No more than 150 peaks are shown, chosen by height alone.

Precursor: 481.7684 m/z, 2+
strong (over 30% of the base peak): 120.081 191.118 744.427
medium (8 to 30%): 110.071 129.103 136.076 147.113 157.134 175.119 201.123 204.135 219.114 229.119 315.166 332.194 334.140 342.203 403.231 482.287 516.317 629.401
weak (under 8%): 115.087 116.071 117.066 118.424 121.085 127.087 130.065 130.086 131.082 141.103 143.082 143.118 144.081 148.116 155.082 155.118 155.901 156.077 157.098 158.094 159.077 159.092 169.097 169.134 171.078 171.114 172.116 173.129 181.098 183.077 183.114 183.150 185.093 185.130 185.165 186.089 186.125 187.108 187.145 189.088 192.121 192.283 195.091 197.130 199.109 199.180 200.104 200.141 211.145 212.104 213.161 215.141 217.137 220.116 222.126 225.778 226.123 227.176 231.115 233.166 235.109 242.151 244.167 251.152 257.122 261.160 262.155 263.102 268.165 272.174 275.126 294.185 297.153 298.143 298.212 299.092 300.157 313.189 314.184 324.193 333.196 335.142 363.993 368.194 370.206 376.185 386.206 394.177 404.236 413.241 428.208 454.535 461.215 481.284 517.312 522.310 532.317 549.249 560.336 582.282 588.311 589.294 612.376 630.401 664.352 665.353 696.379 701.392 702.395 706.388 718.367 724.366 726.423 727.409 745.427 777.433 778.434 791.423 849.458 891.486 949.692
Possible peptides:
1. AFDLLAQGK (0.99)
Modified residues: none | Precursor error: -1.1 ppm | Backbone bonds with an ion: 7 of 8 | Order not shown by the fragments: A1-F2
Marked peaks: 120.081: immonium F | 121.085: immonium F+i | 129.103: y1-H2O | 130.086: y1-NH3 | 147.113: y1 | 148.116: y1+i | 157.134: int(LA-CO) | 158.094: int(QG-CO) | 185.130: int(LA) | 186.089: int(QG) | 186.125: y2-H2O | 187.108: y2-NH3 | 191.118: a2 | 192.121: a2+i | 199.180: int(LL-CO) | 200.104: int(AQ) | 201.123: int(DL-CO) | 204.135: y2 | 219.114: b2 | 220.116: b2+i | 227.176: int(LL) | 229.119: int(DL) | 235.109: int(FD-CO) | 263.102: int(FD) | 298.212: int(LLA) | 313.189: int(LAQ) | 314.184: y3-H2O | 315.166: y3-NH3 | 332.194: y3 | 333.196: y3+i | 334.140: b3 | 335.142: b3+i | 342.203: int(DLL) | 376.185: int(FDL) | 386.206: y4-NH3 | 403.231: y4 | 404.236: y4+i | 413.241: int(DLLA) | 516.317: y5 | 612.376: y6-NH3 | 629.401: y6 | 630.401: y6+i | 726.423: y7-H2O | 744.427: y7 | 745.427: y7+i

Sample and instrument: The protein sample was treated with trypsin for digestion. The peptide ions were fragmented by HCD.